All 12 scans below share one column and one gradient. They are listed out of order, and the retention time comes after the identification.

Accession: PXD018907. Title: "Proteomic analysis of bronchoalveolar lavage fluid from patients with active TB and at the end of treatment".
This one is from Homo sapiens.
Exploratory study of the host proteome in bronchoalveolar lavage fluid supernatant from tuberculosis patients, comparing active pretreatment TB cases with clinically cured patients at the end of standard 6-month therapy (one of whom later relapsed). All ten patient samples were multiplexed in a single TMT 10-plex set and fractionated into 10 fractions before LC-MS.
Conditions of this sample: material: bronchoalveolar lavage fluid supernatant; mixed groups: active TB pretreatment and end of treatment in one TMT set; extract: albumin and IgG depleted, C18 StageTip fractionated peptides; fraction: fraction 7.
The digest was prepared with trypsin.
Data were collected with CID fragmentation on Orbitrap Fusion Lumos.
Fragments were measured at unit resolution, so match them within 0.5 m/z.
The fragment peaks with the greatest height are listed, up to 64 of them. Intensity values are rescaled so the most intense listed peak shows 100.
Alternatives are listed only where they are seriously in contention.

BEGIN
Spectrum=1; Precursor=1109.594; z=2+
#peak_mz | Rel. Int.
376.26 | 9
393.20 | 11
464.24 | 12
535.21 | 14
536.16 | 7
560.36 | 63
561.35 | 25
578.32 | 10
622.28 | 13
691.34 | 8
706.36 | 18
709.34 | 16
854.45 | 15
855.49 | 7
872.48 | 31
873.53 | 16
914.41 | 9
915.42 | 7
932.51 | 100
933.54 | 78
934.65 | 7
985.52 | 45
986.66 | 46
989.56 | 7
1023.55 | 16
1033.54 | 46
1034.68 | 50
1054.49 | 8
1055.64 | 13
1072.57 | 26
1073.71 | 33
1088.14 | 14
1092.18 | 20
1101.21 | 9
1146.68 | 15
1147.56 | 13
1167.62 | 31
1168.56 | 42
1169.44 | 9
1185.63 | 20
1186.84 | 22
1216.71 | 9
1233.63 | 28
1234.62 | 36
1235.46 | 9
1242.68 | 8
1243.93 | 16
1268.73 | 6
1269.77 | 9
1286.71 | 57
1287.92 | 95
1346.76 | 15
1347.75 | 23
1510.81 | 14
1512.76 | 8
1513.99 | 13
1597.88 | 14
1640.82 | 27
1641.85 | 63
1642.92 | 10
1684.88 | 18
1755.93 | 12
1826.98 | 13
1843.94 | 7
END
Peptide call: [TMT6plex]-YAASSYLSLTPEQW[Oxidation]K[TMT6plex] 90%
Interpreted peaks:
ion	m/z
y1	376.26
b1	393.20
b2	464.24
b3	535.21
y2-18	560.36
y2	578.32
b4	622.28
b5-18	691.34
y3	706.36
b5	709.34
b6-18	854.45
b6-18 iso1	855.49
b6	872.48
b6 iso1	873.53
y5-18	914.41
y5	932.51
b7	985.52
y6	1033.54
b8-18	1054.49
b8	1072.57
y7	1146.68
y7 iso1	1147.56
b9-18	1167.62
b9	1185.63
y8-17	1216.71
y8	1233.63
b10-18	1268.73
b10	1286.71
y9	1346.76
b12	1512.76
b13	1640.82
Recorded at 82.5 min

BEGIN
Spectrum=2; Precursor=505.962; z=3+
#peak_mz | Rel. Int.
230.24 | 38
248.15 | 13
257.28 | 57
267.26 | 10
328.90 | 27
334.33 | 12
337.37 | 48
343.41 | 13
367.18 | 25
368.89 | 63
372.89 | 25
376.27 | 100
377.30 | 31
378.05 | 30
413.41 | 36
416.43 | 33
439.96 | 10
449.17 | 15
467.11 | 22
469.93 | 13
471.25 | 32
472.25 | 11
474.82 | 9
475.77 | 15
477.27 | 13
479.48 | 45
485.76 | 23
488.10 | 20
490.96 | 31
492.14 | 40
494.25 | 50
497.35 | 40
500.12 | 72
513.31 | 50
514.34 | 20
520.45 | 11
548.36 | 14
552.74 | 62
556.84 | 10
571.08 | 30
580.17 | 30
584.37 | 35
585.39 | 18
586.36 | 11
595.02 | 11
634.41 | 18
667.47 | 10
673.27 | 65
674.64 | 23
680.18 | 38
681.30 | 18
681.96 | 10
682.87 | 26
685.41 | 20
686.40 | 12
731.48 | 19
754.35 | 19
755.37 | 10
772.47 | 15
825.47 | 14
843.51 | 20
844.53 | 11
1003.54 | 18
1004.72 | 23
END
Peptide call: [TMT6plex]-VAAITSAC[Carbamidomethyl]HK[TMT6plex] 99%
Interpreted peaks:
ion	m/z
y2^2	257.28
b5-18^2	334.33
y3^2	337.37
b5^2	343.41
y4^2 or y8^3	372.89
y1	376.27
y1 iso1	377.30
b7-18^2	413.41
y5^2	416.43
b3	471.25
b3 iso1	472.25
parent-18^3	500.12
y2	513.31
y2 iso1	514.34
b9^2	571.08
b4	584.37
y3	673.27
b5	685.41
b6	772.47
b7-18	825.47
b7	843.51
b7 iso1	844.53
b8	1003.54
Recorded at 46.2 min

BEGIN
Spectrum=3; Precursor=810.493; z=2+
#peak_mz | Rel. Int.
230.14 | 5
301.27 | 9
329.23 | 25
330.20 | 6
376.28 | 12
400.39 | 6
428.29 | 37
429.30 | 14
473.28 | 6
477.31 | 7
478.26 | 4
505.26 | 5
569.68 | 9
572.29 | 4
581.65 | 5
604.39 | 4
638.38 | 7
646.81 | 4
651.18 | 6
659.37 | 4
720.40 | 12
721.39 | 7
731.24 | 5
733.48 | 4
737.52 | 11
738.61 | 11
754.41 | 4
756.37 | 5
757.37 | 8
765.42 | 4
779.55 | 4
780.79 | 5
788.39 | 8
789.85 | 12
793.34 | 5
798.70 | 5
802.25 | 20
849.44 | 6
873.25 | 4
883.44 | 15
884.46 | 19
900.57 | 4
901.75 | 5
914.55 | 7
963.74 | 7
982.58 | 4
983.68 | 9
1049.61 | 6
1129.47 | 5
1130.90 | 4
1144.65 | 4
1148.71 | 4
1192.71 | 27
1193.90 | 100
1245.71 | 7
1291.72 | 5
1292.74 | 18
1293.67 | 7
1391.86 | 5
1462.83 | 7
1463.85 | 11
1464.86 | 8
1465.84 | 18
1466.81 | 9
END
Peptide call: [TMT6plex]-VVPLVYGGETK[TMT6plex] 99%
Interpreted peaks:
ion	m/z
a1	301.27
b1	329.23
y1	376.28
a2	400.39
b2	428.29
b2 iso1	429.30
y2	477.31
b4	638.38
y5	720.40
b5	737.52
parent-17^2	802.25
y6	883.44
b6	900.57
y7	982.58
y9	1192.71
y10	1291.72
Recorded at 76.0 min

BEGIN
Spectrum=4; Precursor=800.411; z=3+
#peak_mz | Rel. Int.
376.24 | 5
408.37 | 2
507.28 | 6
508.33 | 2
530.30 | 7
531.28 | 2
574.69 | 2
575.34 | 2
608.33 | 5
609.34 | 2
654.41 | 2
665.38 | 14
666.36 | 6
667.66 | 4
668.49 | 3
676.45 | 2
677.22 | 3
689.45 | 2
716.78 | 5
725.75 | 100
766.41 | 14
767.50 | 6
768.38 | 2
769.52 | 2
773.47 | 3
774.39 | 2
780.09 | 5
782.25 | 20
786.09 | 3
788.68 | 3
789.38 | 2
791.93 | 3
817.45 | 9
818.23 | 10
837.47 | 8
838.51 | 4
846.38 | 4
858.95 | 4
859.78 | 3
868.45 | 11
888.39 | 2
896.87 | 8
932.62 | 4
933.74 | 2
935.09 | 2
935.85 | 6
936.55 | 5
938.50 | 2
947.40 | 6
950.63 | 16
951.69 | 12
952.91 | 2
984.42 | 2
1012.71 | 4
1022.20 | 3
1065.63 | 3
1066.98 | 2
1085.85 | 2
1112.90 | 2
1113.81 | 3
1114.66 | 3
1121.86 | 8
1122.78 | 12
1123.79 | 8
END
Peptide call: [TMT6plex]-QGDREWFWDLATGTMK[TMT6plex] 99%
Interpreted peaks:
ion	m/z
y1	376.24
y2	507.28
y2 iso1	508.33
b3	530.30
b3 iso1	531.28
y3	608.33
y3 iso1	609.34
y4	665.38
y4 iso1	666.36
b9^2	725.75
y5	766.41
y5 iso1	767.50
b10^2	782.25
b11^2	817.45
y6	837.47
y6 iso1	838.51
y7-18	932.62
y7-18 iso1	933.74
y7	950.63
y7 iso1	951.69
y8	1065.63
Recorded at 93.5 min

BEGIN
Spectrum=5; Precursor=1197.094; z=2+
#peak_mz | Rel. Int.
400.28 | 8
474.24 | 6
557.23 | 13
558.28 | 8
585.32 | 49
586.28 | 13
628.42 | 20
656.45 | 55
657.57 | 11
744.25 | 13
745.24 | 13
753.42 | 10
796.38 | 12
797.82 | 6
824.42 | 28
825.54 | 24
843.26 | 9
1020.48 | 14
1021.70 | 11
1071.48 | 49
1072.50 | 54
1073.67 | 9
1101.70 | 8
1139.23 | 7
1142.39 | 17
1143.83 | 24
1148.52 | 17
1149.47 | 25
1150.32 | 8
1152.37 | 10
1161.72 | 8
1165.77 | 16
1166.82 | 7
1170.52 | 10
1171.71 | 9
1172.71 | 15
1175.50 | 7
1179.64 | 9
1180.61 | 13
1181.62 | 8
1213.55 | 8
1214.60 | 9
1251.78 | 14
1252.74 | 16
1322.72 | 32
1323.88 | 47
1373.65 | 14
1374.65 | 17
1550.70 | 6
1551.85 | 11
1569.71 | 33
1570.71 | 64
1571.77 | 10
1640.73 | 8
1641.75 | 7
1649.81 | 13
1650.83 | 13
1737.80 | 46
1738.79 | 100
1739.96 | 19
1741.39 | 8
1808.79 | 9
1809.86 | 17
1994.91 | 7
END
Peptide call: [TMT6plex]-IGGQAPAPVC[Carbamidomethyl]AAPMVFFDC[Carbamidomethyl]R 99%
Interpreted peaks:
ion	m/z
b2	400.28
b4	585.32
b4 iso1	586.28
a5	628.42
b5	656.45
b5 iso1	657.57
y5	744.25
b6	753.42
b7	824.42
y6	843.26
b9	1020.48
y8	1071.48
y9	1142.39
b10	1180.61
b10 iso1	1181.62
y10	1213.55
b11	1251.78
b12	1322.72
y11	1373.65
b14	1550.70
y13	1569.71
y14	1640.73
y14 iso1	1641.75
b15	1649.81
b15 iso1	1650.83
y15	1737.80
y16	1808.79
Recorded at 96.5 min

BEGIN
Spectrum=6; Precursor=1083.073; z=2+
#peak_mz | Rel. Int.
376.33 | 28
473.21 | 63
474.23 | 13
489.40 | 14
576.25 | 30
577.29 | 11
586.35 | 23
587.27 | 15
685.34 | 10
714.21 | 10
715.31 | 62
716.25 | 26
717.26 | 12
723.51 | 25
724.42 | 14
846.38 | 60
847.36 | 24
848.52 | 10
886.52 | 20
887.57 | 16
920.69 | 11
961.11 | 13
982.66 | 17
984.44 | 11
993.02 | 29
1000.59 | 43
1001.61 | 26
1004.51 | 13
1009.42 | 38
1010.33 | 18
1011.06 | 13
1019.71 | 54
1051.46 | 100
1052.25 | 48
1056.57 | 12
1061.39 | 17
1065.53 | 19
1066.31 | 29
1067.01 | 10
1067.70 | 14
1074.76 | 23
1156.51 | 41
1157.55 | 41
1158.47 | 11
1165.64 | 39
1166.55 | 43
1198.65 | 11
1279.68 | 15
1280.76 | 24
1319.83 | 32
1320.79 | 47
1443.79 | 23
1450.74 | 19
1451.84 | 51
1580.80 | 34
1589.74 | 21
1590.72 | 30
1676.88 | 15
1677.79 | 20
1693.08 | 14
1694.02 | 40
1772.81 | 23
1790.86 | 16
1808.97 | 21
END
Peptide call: [TMT6plex]-QDLEMYGVNYFSIK[TMT6plex] 99%
Interpreted peaks:
ion	m/z
y1	376.33
b2	473.21
b2 iso1	474.23
y2	489.40
y3	576.25
y3 iso1	577.29
b3	586.35
b4	715.31
b4 iso1	716.25
y4	723.51
y4 iso1	724.42
b5	846.38
b5 iso1	847.36
y5	886.52
y6	1000.59
y6 iso1	1001.61
b6	1009.42
b6 iso1	1010.33
b7	1066.31
y8	1156.51
b8	1165.64
b9	1279.68
y9	1319.83
y10	1450.74
b11	1589.74
b12	1676.88
y12	1693.08
b13-17	1772.81
y13-17	1790.86
Recorded at 96.3 min

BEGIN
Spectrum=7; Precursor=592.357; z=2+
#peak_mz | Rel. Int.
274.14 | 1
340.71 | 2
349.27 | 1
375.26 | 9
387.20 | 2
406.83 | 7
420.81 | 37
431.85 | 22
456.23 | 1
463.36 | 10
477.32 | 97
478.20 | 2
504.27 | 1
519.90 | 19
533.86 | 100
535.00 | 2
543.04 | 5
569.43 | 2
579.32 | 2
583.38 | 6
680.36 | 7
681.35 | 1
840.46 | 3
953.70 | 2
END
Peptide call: [TMT6plex]-LLSHC[Carbamidomethyl]LLV 99%
Interpreted peaks:
ion	m/z
b4^2	340.71
b5^2	420.81
b6^2	477.32
b7^2	533.86
parent-18^2	583.38
b4	680.36
b4 iso1	681.35
b5	840.46
b6	953.70
Recorded at 81.1 min

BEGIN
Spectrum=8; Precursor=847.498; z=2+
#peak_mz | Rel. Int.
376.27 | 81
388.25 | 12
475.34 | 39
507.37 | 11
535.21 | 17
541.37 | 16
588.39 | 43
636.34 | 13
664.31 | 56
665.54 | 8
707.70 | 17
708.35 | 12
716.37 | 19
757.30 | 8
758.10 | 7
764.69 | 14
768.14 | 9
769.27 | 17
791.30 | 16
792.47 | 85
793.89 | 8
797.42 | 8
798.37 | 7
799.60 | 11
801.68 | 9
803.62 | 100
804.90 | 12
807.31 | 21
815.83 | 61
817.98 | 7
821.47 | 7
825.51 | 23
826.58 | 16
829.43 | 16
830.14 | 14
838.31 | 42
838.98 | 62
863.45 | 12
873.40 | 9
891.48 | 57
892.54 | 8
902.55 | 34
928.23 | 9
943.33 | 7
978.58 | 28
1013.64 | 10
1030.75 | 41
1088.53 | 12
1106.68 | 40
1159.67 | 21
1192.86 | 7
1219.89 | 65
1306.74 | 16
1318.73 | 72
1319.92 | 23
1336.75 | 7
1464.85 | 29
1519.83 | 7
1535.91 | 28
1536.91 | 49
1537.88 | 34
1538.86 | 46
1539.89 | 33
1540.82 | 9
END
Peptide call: [TMT6plex]-GTFEQVSQLVK[TMT6plex] 99%
Interpreted peaks:
ion	m/z
y1	376.27
b2	388.25
y2	475.34
a3	507.37
b3	535.21
y3	588.39
a4	636.34
b4	664.31
y4	716.37
b5	792.47
y5	803.62
parent-18^2	838.98
a6	863.45
b6-18	873.40
b6	891.48
b6 iso1	892.54
y6	902.55
b7	978.58
y7-17	1013.64
y7	1030.75
b8-18	1088.53
b8	1106.68
y8	1159.67
y9	1306.74
b10	1318.73
b10 iso1	1319.92
Recorded at 78.3 min

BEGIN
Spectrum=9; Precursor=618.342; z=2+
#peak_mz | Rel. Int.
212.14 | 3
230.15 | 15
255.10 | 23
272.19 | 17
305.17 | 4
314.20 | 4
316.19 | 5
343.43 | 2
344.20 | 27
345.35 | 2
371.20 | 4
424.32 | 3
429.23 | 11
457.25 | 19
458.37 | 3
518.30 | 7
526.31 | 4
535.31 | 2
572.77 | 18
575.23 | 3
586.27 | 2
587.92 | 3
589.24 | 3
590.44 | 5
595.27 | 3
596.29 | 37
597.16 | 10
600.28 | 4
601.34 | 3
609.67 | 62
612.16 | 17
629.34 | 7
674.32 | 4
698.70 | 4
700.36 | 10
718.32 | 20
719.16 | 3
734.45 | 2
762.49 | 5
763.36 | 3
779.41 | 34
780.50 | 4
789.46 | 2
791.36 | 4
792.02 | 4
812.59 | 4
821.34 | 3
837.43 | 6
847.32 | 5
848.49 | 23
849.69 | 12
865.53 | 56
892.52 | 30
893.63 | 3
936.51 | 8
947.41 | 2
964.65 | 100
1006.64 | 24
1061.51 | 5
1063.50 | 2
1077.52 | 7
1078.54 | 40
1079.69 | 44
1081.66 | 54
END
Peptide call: [TMT6plex]-NIC[Carbamidomethyl]TFVPR 99%
Interpreted peaks:
ion	m/z
y2-17	255.10
y2	272.19
a1	316.19
b1	344.20
y3	371.20
a2	429.23
b2	457.25
b2 iso1	458.37
y4	518.30
b3-17	600.28
parent-18^2	609.67
b4-18	700.36
b4	718.32
b4 iso1	719.16
y6	779.41
y6 iso1	780.50
a5	837.43
b5-17	848.49
b5	865.53
y7	892.52
y7 iso1	893.63
a6	936.51
b6-17	947.41
b6	964.65
b7	1061.51
Recorded at 64.4 min

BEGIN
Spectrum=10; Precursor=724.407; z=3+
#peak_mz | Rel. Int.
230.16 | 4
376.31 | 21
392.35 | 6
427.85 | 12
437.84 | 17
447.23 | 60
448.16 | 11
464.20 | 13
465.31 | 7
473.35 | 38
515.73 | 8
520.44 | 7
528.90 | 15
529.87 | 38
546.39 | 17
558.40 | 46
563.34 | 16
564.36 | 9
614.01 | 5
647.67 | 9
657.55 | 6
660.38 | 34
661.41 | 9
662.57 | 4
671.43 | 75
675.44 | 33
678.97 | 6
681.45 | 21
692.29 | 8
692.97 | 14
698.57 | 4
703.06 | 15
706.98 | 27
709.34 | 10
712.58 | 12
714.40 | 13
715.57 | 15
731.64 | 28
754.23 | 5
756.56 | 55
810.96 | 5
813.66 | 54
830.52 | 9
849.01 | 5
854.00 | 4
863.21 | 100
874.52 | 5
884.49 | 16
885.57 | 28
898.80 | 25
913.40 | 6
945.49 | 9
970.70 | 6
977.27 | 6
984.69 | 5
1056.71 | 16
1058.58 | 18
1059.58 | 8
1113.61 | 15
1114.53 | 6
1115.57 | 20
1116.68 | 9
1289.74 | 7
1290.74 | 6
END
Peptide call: [TMT6plex]-VTFHC[Carbamidomethyl]ALGPEVANVAK[TMT6plex] 99%
Interpreted peaks:
ion	m/z
y1	376.31
b5^2	437.84
y2	447.23
y2 iso1	448.16
b6^2	473.35
y8^2	528.90
b7^2	529.87
y3	546.39
b8^2	558.40
y10^2	614.01
y4	660.38
y4 iso1	661.41
b10^2	671.43
b4	714.40
b12^2	756.56
b13^2	813.66
y6	830.52
b14-18^2	854.00
b14^2	863.21
b5	874.52
b15^2	898.80
b6	945.49
y8	1056.71
b7	1058.58
b7 iso1	1059.58
y9	1113.61
y9 iso1	1114.53
b8	1115.57
b8 iso1	1116.68
Recorded at 69.4 min

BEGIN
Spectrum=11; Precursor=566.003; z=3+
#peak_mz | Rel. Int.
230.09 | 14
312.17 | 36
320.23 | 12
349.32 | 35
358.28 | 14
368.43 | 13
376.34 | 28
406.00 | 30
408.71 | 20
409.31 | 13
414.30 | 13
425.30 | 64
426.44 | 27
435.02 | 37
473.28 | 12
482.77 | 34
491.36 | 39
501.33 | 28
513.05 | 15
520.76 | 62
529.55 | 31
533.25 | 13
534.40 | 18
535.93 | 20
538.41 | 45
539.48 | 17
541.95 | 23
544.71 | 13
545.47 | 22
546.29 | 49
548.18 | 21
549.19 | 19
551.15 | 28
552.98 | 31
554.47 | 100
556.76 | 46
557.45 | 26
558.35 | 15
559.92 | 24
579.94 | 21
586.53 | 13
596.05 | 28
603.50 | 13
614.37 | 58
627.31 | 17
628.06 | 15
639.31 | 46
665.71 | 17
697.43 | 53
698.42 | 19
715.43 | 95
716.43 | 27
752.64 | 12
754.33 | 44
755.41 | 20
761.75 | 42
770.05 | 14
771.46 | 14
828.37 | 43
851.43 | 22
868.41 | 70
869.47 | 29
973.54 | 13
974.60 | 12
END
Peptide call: [TMT6plex]-IASLTLNDTLLHR 99%
Interpreted peaks:
ion	m/z
y2	312.17
y5^2	320.23
b2	414.30
y3	425.30
y7^2	435.02
a3	473.28
y8^2	491.36
b3	501.33
b8^2	529.55
y4	538.41
y4 iso1	539.48
y9^2	541.95
b9^2	579.94
b4	614.37
y5	639.31
b5-18	697.43
b5-18 iso1	698.42
b5	715.43
b5 iso1	716.43
b12-18^2	752.64
y6	754.33
y6 iso1	755.41
b12^2	761.75
b6	828.37
y7	868.41
y7 iso1	869.47
Recorded at 78.5 min

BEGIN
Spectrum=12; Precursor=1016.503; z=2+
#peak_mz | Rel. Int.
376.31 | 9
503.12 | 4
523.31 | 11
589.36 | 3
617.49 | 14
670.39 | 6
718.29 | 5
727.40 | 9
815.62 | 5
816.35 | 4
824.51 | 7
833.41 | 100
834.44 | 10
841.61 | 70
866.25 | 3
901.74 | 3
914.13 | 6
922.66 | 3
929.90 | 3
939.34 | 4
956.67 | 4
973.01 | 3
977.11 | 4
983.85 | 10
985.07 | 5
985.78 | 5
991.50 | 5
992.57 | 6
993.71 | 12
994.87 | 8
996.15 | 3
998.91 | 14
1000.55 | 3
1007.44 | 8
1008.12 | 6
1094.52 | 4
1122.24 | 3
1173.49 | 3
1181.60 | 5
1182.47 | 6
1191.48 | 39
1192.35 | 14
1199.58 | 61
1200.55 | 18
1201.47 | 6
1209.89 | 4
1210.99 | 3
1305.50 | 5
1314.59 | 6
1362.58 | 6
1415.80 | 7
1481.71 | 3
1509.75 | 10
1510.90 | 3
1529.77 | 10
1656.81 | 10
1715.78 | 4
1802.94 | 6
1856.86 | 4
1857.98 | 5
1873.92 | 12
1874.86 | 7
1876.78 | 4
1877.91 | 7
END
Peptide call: [TMT6plex]-SWNTDWGDNGFFK[TMT6plex] 99%
Interpreted peaks:
ion	m/z
y1	376.31
b2	503.12
y2	523.31
a3	589.36
b3	617.49
y3	670.39
b4	718.29
y4	727.40
b5-18	815.62
b5-17	816.35
y5-17	824.51
b5	833.41
b5 iso1	834.44
y5	841.61
y6	956.67
a6	991.50
parent-18^2	1007.44
b8-18	1173.49
y8-18	1181.60
y8-17	1182.47
b8	1191.48
b8 iso1	1192.35
y8	1199.58
y8 iso1	1200.55
b9	1305.50
y9	1314.59
b10	1362.58
y10	1415.80
a11	1481.71
b11	1509.75
b11 iso1	1510.90
y11	1529.77
b12	1656.81
y12	1715.78
Recorded at 92.9 min